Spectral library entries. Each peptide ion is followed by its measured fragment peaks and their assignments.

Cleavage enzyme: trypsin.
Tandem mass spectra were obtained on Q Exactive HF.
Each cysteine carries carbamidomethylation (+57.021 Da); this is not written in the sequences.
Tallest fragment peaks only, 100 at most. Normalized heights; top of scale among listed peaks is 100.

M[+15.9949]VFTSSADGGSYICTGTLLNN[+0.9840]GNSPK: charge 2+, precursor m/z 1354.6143
120.081   29 = imm F,
127.087   4,
129.102   8 = y1-18,
130.086   5 = y1-17,
147.113   10 = y1,
155.118   19,
171.077   5,
183.113   11 = b2-64,
203.121   9,
219.116   84 = a2,
221.129   8 = int. FT-28,
226.155   14 = y2-18,
228.098   4,
231.115   14 = int. FT-18,
244.165   60 = y2,
247.111   66 = b2,
247.141   4,
249.123   17 = int. FT,
257.128   4,
288.102   4,
300.135   4,
302.150   10,
312.169   7,
313.185   4 = y3-18,
318.146   10,
329.147   5,
330.181   27 = b3-64,
331.197   30 = y3,
361.135   6 = int. SSAD,
370.136   4,
374.131   4 = int. N[+0.9840]GNS,
376.173   7 = b3-18,
387.167   6,
394.179   72 = b3,
402.144   4,
405.177   5,
428.217   6 = y4-17,
431.231   9 = b4-64,
445.237   8 = y4,
457.168   4,
462.176   8,
467.227   6,
471.149   4,
476.211   4,
477.216   13 = b4-18,
478.229   5,
480.173   5,
484.255   5 = y5-18,
485.239   8 = y5-17,
488.168   6,
495.229   15 = b4,
502.262   100 = y5,
515.229   6,
546.237   7,
564.250   7 = b5-18,
571.285   7,
582.251   6,
591.239   4,
593.259   5,
599.278   9 = y6-18,
600.263   11 = y6-17,
601.253   6,
602.229   4,
609.246   7,
617.289   80 = y6,
620.233   4,
627.238   4,
628.309   4,
633.272   4,
646.330   5,
651.279   4 = b6-18,
696.297   5,
697.277   5,
704.307   4,
713.319   7 = y7-18,
714.306   18 = y7-17,
715.301   8,
731.331   51 = y7,
732.324   29,
810.350   4,
827.392   9 = y8-17,
844.417   36 = y8,
855.360   5 = b8,
957.501   15 = y9,
1038.417   4 = b11-18,
1058.556   7 = y10,
1059.535   4,
1098.535   4 = y11-17,
1115.568   19 = y11,
1216.621   13 = y12,
1268.605   4,
1285.632   6,
1359.621   7 = y13-17,
1376.651   18 = y13,
1378.624   6,
1489.726   9 = y14,
1652.771   4,
1653.811   5,
1853.892   5,
1854.870   5
How sure: 99%

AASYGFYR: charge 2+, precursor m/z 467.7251
120.081   30 = imm F,
129.102   6,
129.112   4 = imm R,
130.018   3,
130.086   8,
136.063   6,
136.075   100 = imm Y,
143.081   23 = b2,
147.112   5,
156.076   6,
158.092   8 = y1-17,
159.075   4 = int. AS,
175.119   33 = y1,
177.102   6 = int. GF-28,
178.086   5,
184.071   4,
185.091   8,
205.097   9 = int. GF,
206.092   8,
209.059   3,
212.102   5 = b3-18,
218.781   4,
223.107   43 = int. SY-28,
230.114   7 = b3,
238.372   4,
251.100   6 = int. SY,
255.144   4,
283.144   11,
302.835   4,
308.123   11 = int. SYG,
321.156   23 = y2-17,
338.180   11 = y2,
368.157   7 = int. YGF,
485.249   6 = y3,
542.271   70 = y4,
705.332   21 = y5,
792.365   38 = y6,
863.405   8 = y7
How sure: 99%